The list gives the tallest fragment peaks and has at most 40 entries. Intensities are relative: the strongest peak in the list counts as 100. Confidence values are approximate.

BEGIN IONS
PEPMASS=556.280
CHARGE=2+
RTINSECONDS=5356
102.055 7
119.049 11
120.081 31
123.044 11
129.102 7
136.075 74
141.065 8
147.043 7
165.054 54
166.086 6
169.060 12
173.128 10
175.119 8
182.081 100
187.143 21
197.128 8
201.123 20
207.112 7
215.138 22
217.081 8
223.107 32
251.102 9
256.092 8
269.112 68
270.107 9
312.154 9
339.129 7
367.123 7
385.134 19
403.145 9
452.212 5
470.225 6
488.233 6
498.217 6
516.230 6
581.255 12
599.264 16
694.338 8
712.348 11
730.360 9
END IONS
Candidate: EGTDITLISY
Reliability: 0.99
Intensity explained: 65%; Measured neutral mass: 1110.545 Da; Residues the ladder does not order: E1-D4, T6-L7
Fragment ions: 102.055 is a1; 136.075 is Y immonium; 169.060 is b2-H2O; 173.128 is IS-CO internal; 182.081 is y1; 187.143 is IT-CO internal; 197.128 is IT-H2O internal; 201.123 is IS internal; 215.138 is IT internal; 217.081 is TD internal; 251.102 is y2-H2O; 269.112 is y2; 270.107 is b3-H2O; 385.134 is b4-H2O; 403.145 is b4; 488.233 is a5; 498.217 is b5-H2O; 516.230 is b5; 599.264 is b6-H2O; 712.348 is b7-H2O; 730.360 is b7

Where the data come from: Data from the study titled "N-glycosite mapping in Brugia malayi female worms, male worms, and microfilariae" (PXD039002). The origin of the sample is Brugia malayi. Sample conditions: material: microfilariae; time: microfilariae; treatment: PNGase F deglycosylation in 18O water; extract: total tryptic peptides (no enrichment). The proteins had been digested by trypsin. Recorded with HCD fragmentation (instrument: Q Exactive).